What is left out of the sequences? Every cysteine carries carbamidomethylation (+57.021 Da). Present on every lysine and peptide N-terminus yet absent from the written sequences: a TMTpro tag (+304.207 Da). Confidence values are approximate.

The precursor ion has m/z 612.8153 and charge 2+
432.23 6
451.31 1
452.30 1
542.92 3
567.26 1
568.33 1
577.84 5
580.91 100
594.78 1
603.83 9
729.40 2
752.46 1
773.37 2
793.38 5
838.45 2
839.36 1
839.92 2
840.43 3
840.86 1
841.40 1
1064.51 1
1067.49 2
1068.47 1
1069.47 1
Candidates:
1) M(ox)PEDLSGR 0.90
Mods: oxidation on M1
Elemental formula: C44[13C]7H86N12[15N]2O18S
Theoretical neutral mass: 1223.6141 Da
Precursor mass error: +1.6 ppm
Intensity explained: 13%
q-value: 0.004
Protein match: Uracil phosphoribosyltransferase (upp, A0ABY3WU00)
Organism: Streptomyces formicae
Neutral mass: 1223.616 Da
Residues the ladder does not order: M1-D4, L5-R8
Ion assignments: {"432.23": "y4", "603.83": "p-H2O(2+)", "793.38": "b4"}

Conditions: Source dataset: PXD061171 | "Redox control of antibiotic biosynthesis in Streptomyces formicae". The specimen is from Streptomyces formicae. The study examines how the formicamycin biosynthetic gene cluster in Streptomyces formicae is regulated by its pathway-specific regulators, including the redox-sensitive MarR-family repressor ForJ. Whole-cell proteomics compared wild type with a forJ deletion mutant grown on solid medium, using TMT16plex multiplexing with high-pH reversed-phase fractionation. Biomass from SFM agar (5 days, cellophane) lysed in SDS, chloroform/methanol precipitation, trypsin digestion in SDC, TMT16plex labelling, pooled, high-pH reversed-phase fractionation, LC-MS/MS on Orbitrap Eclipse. Sample conditions: material: whole-cell biomass; medium: SFM agar; time: 5 days growth. Protease for the digest: trypsin. Fragmentation: CID; instrument: Orbitrap Eclipse. The fragment scans are low resolution (about ±0.5 m/z).